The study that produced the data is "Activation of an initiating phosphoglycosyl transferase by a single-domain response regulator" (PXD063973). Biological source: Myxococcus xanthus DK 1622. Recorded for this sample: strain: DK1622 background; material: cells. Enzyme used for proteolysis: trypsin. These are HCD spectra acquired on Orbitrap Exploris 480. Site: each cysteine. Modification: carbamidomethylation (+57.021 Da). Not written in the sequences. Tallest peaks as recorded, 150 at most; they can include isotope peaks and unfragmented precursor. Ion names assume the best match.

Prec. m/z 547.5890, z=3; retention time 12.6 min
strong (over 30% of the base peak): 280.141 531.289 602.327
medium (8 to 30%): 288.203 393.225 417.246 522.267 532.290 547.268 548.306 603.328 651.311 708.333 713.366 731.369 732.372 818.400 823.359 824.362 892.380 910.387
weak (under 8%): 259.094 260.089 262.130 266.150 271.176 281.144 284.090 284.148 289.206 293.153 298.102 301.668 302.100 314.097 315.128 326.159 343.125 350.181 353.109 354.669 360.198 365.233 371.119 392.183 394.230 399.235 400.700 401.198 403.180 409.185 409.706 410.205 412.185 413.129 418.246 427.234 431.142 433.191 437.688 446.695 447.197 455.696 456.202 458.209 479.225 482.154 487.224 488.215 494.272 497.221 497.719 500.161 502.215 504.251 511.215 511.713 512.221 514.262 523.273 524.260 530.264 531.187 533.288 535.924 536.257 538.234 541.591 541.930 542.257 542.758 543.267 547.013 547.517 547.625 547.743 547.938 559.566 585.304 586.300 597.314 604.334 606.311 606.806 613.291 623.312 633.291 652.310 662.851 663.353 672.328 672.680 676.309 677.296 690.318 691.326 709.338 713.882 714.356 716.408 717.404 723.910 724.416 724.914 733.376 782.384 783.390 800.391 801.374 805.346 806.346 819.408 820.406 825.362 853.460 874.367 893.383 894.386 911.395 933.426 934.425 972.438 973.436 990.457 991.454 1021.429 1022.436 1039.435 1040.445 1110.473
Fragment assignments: 259.094 = EE internal, 260.089 = GDS internal, 262.130 = b3-H2O, 266.150 = y4++, 271.176 = y2-NH3, 280.141 = b3, 281.144 = b3 isotope, 284.090 = EGD-H2O internal, 288.203 = y2, 289.206 = y2 isotope, 293.153 = y5-NH3++, 301.668 = y5++, 302.100 = EGD internal, 315.128 = EAN internal, 326.159 = b6++, 354.669 = b7++, 365.233 = a4, 393.225 = b4, 394.230 = b4 isotope, 399.235 = y3-H2O, 400.700 = y7-H2O++, 401.198 = y7-H2O++ isotope, 403.180 = b8-H2O++, 409.706 = y7++, 410.205 = y7++ isotope, 412.185 = b8++, 417.246 = y3, 418.246 = y3 isotope, 431.142 = EEGD internal, 446.695 = b9-H2O++, 447.197 = b9-H2O++ isotope, 455.696 = b9++, 456.202 = b9++ isotope, 458.209 = y8-H2O++, 494.272 = a5, 511.215 = b10-H2O++, 511.713 = b10-H2O++ isotope, 514.262 = y4-NH3, 522.267 = b5, 523.273 = b5 isotope, 531.289 = y4, 532.290 = y4 isotope, 541.591 = precursor-H2O+++, 541.930 = precursor-H2O+++ isotope, 585.304 = y5-NH3, 602.327 = y5, 603.328 = y5 isotope, 604.334 = y5 2nd isotope, 623.312 = a6, 651.311 = b6, 652.310 = b6 isotope, 690.318 = b7-H2O, 691.326 = b7-H2O isotope, 708.333 = b7, 709.338 = b7 isotope, 731.369 = y6, 732.372 = y6 isotope, 733.376 = y6 2nd isotope, 800.391 = y7-H2O, 801.374 = y7-NH3, 805.346 = b8-H2O, 806.346 = b8-H2O isotope, 818.400 = y7, 819.408 = y7 isotope, 820.406 = y7 2nd isotope, 823.359 = b8, 824.362 = b8 isotope, 825.362 = b8 2nd isotope, 892.380 = b9-H2O, 893.383 = b9-H2O isotope, 894.386 = b9-H2O 2nd isotope, 910.387 = b9, 911.395 = b9 isotope, 933.426 = y8, 934.425 = y8 isotope, 972.438 = y9-H2O, 973.436 = y9-H2O isotope, 990.457 = y9, 991.454 = y9 isotope, 1021.429 = b10-H2O, 1022.436 = b10-H2O isotope, 1039.435 = b10, 1040.445 = b10 isotope, 1110.473 = b11
Interpretation: AHAIEEGDSEANEIR
Reliability: 98%
Could also be: n/a
Modifications: none
Mass error: +0.8 ppm
Share of listed intensity explained: 80%
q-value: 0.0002
From protein: histidine kinase (MXAN_0612, Q1DEP3)
Location: 617-631
Protein's organism: Myxococcus xanthus
Neutral mass: 1639.745 Da